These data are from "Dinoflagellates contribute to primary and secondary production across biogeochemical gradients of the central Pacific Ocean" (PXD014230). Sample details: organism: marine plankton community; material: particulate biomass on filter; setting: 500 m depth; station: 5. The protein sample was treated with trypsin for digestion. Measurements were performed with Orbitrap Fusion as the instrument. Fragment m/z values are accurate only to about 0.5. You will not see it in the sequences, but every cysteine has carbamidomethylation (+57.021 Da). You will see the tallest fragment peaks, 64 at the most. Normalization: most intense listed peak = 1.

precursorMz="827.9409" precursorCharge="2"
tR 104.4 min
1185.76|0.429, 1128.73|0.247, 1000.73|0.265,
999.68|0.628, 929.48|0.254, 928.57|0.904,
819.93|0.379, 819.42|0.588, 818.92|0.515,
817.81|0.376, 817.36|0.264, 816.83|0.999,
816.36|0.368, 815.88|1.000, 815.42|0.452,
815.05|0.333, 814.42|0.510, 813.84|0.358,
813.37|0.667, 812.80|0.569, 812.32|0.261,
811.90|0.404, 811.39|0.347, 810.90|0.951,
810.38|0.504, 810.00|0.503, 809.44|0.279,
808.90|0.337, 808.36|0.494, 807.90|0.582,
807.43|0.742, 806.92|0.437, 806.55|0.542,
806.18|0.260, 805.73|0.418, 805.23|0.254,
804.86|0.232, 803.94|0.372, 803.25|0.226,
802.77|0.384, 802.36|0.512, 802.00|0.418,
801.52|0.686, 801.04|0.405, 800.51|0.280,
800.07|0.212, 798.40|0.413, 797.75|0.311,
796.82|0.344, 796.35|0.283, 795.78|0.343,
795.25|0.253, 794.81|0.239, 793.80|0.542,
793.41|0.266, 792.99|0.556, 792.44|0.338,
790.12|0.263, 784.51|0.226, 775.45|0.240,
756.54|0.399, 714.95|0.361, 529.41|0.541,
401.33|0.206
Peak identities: 401.33 -> y3, 714.95 -> y14^2+, 756.54 -> y7, 784.51 -> b8, 819.42 -> p-H2O^2+, 928.57 -> y9, 929.48 -> y9 13C, 999.68 -> y10, 1000.73 -> y10 13C, 1128.73 -> y11, 1185.76 -> y12
Hits:
#1 LLDQGEAGDNAGLLLR (0.90)
Formula: C70H119N21O25 | Error: -0.8 ppm | Intensity explained: 17% | Backbone bonds with an ion: 8 of 15 | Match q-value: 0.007 | Order not fixed by the main ion series: D3-Q4, N10-L13, L14-R16